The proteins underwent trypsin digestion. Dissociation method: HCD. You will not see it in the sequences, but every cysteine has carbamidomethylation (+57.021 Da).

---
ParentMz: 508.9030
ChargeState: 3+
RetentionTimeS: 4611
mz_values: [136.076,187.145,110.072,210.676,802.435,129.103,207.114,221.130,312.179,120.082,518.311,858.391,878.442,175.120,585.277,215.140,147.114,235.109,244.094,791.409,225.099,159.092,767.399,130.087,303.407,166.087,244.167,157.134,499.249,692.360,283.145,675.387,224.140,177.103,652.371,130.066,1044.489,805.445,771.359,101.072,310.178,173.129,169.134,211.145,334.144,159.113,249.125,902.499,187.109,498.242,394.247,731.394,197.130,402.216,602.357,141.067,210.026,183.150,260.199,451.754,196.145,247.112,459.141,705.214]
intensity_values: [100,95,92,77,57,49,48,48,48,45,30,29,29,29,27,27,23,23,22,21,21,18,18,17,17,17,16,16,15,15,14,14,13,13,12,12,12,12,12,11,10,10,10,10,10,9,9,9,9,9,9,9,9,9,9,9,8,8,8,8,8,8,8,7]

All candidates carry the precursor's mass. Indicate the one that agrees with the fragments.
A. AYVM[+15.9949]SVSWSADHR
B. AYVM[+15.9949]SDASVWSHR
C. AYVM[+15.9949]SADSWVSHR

A
Tally of matched b and y ions: 8 for A, 4 for B and 4 for C.

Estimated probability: 0.99
Fragment assignments: y1 +R 175.120 | y2 +H 312.179 | y4 +AD 498.242 | y5 +S 585.277 | y6 +W 771.359 | y7 +S 858.391 | y9 +SV 1044.489 | b2 +AY 235.109 | a2 207.114 | internal VM[+15.9949]S 334.144 | imm. H 110.072 | imm. Y 136.076 | imm. W 159.092